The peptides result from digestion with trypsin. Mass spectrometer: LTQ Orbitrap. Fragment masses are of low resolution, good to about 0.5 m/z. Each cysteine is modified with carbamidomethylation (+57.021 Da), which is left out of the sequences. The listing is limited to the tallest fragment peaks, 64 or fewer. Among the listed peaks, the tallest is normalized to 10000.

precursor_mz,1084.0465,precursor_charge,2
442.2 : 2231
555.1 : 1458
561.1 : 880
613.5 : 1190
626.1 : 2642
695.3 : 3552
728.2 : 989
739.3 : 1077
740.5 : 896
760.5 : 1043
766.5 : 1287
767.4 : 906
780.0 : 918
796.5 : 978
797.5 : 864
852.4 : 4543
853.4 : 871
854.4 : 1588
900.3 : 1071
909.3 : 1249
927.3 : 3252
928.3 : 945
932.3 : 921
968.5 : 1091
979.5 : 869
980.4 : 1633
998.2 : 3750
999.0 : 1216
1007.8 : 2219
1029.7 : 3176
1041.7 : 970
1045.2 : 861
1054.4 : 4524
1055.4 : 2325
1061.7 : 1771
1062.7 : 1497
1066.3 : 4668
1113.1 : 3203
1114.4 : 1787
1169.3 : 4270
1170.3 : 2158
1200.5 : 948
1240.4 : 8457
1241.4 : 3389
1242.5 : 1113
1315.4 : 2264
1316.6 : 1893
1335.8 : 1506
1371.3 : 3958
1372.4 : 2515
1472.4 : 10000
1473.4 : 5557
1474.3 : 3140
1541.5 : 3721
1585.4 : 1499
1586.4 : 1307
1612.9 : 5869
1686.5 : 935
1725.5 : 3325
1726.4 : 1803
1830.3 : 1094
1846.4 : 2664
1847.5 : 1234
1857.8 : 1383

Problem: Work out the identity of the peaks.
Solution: 442.2 [y4], 555.1 [y5], 626.1 [y6], 739.3 [y7], 852.4 [y8], 1054.4 [y10], 1169.3 [y11], 1240.4 [y12], 1371.3 [y13], 1472.4 [y14], 1585.4 [y15], 1686.5 [y16], 695.3 [b6], 927.3 [b8], 998.2 [b9], 1113.1 [b10], 1200.5 [b11], 1315.4 [b12], 1541.5 [b14], 1725.5 [b16], 979.5 [b18^2], 909.3 [b8-H2O], 1007.8 [b19^2 or y19-H2O^2], 853.4 [y8 iso1], 928.3 [b8 iso1], 999.0 [b9 iso1], 1055.4 [y10 iso1], 1170.3 [y11 iso1], 1241.4 [y12 iso1], 1316.6 [b12 iso1], 1372.4 [y13 iso1], 1473.4 [y14 iso1], 1586.4 [y15 iso1], 1726.4 [b16 iso1]

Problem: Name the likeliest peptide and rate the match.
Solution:
  K[+6.0201]ADCTITMADSDLLALMTGK[+6.0201]	99%

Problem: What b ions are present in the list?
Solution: b6, b8, b9, b10, b11, b12, b14, b16 and b18.

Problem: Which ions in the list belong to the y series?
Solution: y4, y5, y6, y7, y8, y10, y11, y12, y13, y14, y15 and y16.

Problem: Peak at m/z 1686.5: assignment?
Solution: At m/z 1686.5 the ion is y16, which denotes the last 16 residues (TITMADSDLLALMTGK), charge 1+.

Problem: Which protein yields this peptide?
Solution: Sterol carrier protein 2 (Scp2, P32020), residues 492 to 511.